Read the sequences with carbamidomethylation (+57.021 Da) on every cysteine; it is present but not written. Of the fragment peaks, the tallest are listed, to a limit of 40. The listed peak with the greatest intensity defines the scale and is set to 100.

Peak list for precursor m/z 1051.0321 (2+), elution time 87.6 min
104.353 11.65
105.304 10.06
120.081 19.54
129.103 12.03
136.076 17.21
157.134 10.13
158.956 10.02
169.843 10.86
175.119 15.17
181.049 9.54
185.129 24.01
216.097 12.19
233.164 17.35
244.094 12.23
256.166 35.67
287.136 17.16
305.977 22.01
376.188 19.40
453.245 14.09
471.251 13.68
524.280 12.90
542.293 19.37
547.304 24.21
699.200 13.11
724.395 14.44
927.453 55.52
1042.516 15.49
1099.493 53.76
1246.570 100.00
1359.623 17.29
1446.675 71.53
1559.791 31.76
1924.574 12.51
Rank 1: ALASQALSIFGDHQDVMAAR
Confidence: very high
Mods: none
Elemental formula: C90H145N27O29S
Mass error: +3.5 ppm
Intensity explained: 78%
Cleavages seen: 11 of 19
Taxon: Clostridioides difficile
Order taken from the database: A1-L2, S4-Q5, G11-D12, H13-D15, V16-A19
Ion assignments: 175.12 (y1); 547.30 (y5); 927.45 (y8); 1099.49 (y10); 1246.57 (y11); 1359.62 (y12); 1446.68 (y13); 1559.79 (y14); 185.13 (b2); 256.17 (b3); 471.25 (b5); 542.29 (b6); 453.25 (b5-H2O); 524.28 (b6-H2O); 724.40 (b8-H2O); 157.13 (a2); 1042.52 (prec-NH3++); 216.10 (internal SQ); 244.09 (internal QD); 287.14 (internal ASQ); 120.08 (imm F)

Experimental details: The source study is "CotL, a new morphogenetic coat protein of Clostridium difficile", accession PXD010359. This one is from Clostridioides difficile 630. Sample details: strain: 630; material: spores; extract: total spore proteins, urea 8 M. Digestion of the proteins employed trypsin. Tandem mass spectra were obtained on Q Exactive HF by means of HCD fragmentation.